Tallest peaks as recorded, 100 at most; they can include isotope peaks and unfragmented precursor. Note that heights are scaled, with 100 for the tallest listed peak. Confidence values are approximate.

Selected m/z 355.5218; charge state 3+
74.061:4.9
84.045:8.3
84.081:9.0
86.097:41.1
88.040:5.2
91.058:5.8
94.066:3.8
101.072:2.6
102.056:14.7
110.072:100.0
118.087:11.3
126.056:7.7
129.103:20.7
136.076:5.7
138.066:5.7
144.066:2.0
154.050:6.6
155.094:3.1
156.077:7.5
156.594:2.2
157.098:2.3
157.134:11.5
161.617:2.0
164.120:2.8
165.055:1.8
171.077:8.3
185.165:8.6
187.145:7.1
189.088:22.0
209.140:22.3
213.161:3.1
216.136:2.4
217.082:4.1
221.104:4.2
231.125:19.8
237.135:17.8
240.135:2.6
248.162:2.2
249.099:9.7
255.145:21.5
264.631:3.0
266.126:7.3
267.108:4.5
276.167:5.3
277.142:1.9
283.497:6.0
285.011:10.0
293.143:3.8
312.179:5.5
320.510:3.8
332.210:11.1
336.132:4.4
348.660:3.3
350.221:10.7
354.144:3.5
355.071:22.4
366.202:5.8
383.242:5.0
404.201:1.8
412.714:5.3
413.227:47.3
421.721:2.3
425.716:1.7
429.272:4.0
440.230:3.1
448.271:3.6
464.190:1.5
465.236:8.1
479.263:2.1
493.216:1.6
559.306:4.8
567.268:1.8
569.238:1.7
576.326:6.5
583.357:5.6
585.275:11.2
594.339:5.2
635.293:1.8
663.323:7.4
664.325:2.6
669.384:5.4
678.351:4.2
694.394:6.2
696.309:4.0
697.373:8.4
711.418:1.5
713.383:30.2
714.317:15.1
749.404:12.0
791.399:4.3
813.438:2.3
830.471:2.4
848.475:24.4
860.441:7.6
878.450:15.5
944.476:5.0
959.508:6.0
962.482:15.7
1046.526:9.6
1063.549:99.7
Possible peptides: {"SEHQSIKHV": "99%"}
Modified residues: none | Chemical formula: C45H73N15O15 | Precursor mass error: +2.4 ppm | Matched intensity: 32% | Backbone bonds with an ion: 7 of 8 | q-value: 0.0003 | Source protein: Centrosomal protein of 152 kDa (CEP152, O94986) | Organism: Homo sapiens | Precursor neutral mass: 1063.544 Da
Labelled peaks: H immonium 110.072; L/I immonium 86.097; y7 848.475; a2 189.088; y2 255.145; E immonium 102.056; y1 118.087; K-NH3 immonium 84.081; E-H2O immonium 84.045; b8-H2O++ 465.236; y6-NH3 694.394; y8-H2O 959.508; y7+++ 283.497; y5 583.357; y3 383.242; b3-H2O 336.132; b2 217.082; Q immonium 101.072; y7-H2O 830.471; b5 569.238; b4-H2O 464.190; y6 711.418
Another precursor seems to contribute: HVIEGDHRT/3 at m/z 355.18, with b2 237.135; y2 276.167; b3 350.221; y3 413.227; b4 479.263; y5 585.275; y6 714.317; b8 944.476

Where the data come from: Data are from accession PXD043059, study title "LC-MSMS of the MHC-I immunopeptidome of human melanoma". Sample organism: Homo sapiens. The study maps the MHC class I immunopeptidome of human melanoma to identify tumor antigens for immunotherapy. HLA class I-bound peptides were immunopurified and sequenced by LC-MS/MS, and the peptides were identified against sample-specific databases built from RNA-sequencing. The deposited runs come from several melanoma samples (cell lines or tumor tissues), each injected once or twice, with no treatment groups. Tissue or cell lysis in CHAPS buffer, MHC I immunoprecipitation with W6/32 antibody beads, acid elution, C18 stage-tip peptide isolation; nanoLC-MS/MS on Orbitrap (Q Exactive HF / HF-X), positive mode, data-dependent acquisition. No protease digestion was performed before the peptides were measured.